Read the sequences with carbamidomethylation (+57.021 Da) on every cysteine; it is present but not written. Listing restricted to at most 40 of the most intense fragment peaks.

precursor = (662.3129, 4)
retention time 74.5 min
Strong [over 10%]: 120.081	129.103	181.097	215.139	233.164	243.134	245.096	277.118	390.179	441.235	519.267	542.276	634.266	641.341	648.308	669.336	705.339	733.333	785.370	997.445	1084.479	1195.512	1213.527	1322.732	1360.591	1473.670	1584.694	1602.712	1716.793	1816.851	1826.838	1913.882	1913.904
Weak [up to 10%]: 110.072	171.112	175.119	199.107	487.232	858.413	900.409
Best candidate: KNM[Oxidation]PM[Oxidation]VPTLELFESPDHEGWTR 99%
Monoisotopic mass: 2645.2254 Da
Precursor error: -1.1 ppm
Bonds covered: 16 of 21
Protein: Cytosol aminopeptidase (S-Lap7, Q500X4)
Protein positions: 174-195
Taxon: Drosophila melanogaster
Annotation:
1360.591	y11
1084.479	y9
997.445	y8
1473.670	y12
1602.712	y13
785.370	y6
120.081	imm F
634.266	b5
1913.904	y16
733.333	b6
1213.527	y10
1195.512	y10-H2O
519.267	y4
390.179	b3
1816.851	y15
669.336	b6-CH4SO
648.308	y5
277.118	internal-FE
1584.694	y13-H2O
215.139	internal-TL
181.097	internal-PT-H2O
243.134	internal-LE
705.339	a6
441.235	internal-PTLE
245.096	internal-M[Oxidation]P
199.107	internal-PT
858.413	y14++
171.112	internal-PT-CO
110.072	imm H
487.232	b4
175.119	y1

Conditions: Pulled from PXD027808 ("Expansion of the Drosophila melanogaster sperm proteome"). Source species: Drosophila melanogaster. Conditions of this sample: strain: w1118; material: sperm from seminal vesicles; time: 7 days old; medium: cornmeal medium. Protease for the digest: trypsin. Which instrument? Q Exactive.